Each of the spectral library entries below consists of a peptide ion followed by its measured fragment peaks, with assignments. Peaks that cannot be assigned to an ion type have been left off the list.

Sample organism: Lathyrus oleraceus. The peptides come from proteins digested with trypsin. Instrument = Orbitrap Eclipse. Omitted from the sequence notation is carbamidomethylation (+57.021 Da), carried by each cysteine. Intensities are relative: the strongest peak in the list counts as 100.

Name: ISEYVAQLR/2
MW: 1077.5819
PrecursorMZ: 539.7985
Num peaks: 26
84.044 25 E-H2O immonium
86.096 100 L/I immonium
101.070 8 Q immonium
102.054 14 E immonium
136.075 36 Y immonium
143.117 38 int. VA-CO
171.112 40 int. VA
173.128 31 a2
175.118 26 y1
183.112 15 b2-H2O
189.086 9 int. SE-CO
201.123 19 b2
217.081 10 int. SE
235.144 13 int. YV-CO
263.139 8 int. YV
288.203 7 y2
312.155 21 b3-H2O
330.166 7 b3
380.144 12 int. SEY
416.261 11 y3
487.299 65 y4
586.367 60 y5
749.430 76 y6
878.472 64 y7
947.491 10 y8-H2O
965.504 74 y8
Match confidence: 0.99

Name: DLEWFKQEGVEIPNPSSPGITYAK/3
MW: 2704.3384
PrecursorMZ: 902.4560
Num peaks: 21
120.080 8 F immonium
184.108 7 int. PN-CO
200.140 6 y2-H2O
201.124 17 a2
212.103 39 int. PN
358.161 14 b3
482.263 9 y4
510.775 21 y10(2+)
544.241 6 b4
616.323 27 y12(2+)
749.419 34 y7
836.457 11 y8
923.482 9 y9
947.480 11 b7
1020.538 100 y10
1076.509 7 b8
1133.526 21 b9
1134.572 23 y11
1231.635 83 y12
1361.650 19 b11
1474.727 15 b12
Match confidence: 0.99

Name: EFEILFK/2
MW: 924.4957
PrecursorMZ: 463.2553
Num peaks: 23
84.044 29 E-H2O immonium
84.080 19 K-NH3 immonium
86.096 59 L/I immonium
102.055 36 a1
120.081 76 F immonium
129.102 32 y1-H2O
130.086 21 y1-NH3
147.113 45 y1
215.140 7 int. EI-CO
227.175 7 int. IL
243.135 9 int. EI
249.124 31 a2
259.108 24 b2-H2O
276.171 10 y2-H2O
277.119 9 b2
294.181 100 y2
338.208 6 int. EIL-H2O
356.219 7 int. EIL
388.151 26 b3-H2O
407.266 64 y3
520.351 30 y4
631.382 20 y5-H2O
649.393 37 y5
Match confidence: 0.99

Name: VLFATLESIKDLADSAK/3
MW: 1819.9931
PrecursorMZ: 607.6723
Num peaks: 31
120.081 62 F immonium
129.102 24 y1-H2O
130.086 9 y1-NH3
147.113 15 y1
185.165 85 a2
191.117 12 int. FA-CO
213.160 30 b2
218.149 7 y2
219.113 12 int. FA
233.165 12 int. LF-CO
243.136 5 int. LE
261.161 11 int. LF
302.147 7 int. FAT-H2O
305.182 17 y3
320.161 13 int. FAT
415.233 6 y8-H2O(2+)
491.245 12 y5
604.329 16 y6
645.357 14 y12(2+)
695.878 29 y13(2+)
696.374 39 y13(2+) isotope
719.364 17 y7
731.391 22 y14(2+)
731.895 36 y14(2+) isotope
796.426 13 y15-NH3(2+)
804.931 68 y15(2+)
805.431 100 y15(2+) isotope
847.451 20 y8
960.536 9 y9
1047.565 30 y10
1176.623 19 y11
Match confidence: 0.99

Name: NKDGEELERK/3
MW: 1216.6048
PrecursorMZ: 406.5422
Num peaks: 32
86.096 13 L/I immonium
88.039 13 D immonium
102.055 32 E immonium
129.102 94 y1-H2O
130.086 14 y1-NH3
147.113 20 y1
152.110 10 y2(2+)
173.056 9 int. DG
187.071 9 int. GE
226.119 35 b2-NH3
273.174 28 y4(2+)
286.150 12 int. ER
286.186 8 y2-NH3
303.215 39 y2
328.691 26 y5-H2O(2+)
393.210 12 y6-H2O(2+)
400.867 11 precursor-NH3(3+)
414.247 18 y3-H2O
415.232 9 y3-NH3
421.725 11 y7-H2O(2+)
430.728 40 y7(2+)
432.257 100 y3
479.729 8 y8-NH3(2+)
488.242 58 y8(2+)
544.242 16 b5
545.342 77 y4
552.289 36 y9(2+)
656.375 19 y5-H2O
673.278 11 b6
674.385 54 y5
860.450 29 y7
975.475 10 y8
Match confidence: 0.99